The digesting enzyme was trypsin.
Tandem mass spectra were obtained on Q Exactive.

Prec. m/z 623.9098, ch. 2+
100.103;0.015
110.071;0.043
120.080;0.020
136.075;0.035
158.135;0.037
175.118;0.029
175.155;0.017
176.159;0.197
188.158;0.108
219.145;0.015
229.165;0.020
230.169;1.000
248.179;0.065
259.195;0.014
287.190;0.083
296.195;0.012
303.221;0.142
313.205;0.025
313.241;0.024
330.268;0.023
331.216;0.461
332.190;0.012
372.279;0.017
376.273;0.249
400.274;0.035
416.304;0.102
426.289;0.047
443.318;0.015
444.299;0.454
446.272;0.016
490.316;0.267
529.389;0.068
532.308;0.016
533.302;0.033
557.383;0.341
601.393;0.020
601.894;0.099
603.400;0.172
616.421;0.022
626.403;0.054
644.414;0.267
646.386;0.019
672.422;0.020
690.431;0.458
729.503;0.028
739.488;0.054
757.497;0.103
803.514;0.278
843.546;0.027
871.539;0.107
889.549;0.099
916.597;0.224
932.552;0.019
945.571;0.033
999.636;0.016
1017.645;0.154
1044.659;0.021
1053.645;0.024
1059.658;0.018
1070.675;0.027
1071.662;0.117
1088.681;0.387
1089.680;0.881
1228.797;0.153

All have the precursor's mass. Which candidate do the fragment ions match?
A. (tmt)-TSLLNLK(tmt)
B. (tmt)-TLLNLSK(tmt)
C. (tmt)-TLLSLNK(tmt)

Option C, (tmt)-TLLSLNK(tmt). The matched b and y ions number 6 for A, 8 for B and 12 for C.

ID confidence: 99%
Identified fragments: intact tag at 230.17, a1 at 303.22, b1 at 331.22, y1 at 376.27, a2 at 416.30, b2-H2O at 426.29, b2 at 444.30, y2 at 490.32, a3 at 529.39, b3 at 557.38, y3 at 603.40, a4 at 616.42, b4-H2O at 626.40, b4 at 644.41, y4-H2O at 672.42, y4 at 690.43, a5 at 729.50, b5-H2O at 739.49, b5 at 757.50, y5 at 803.51, a6 at 843.55, b6 at 871.54, y6 at 916.60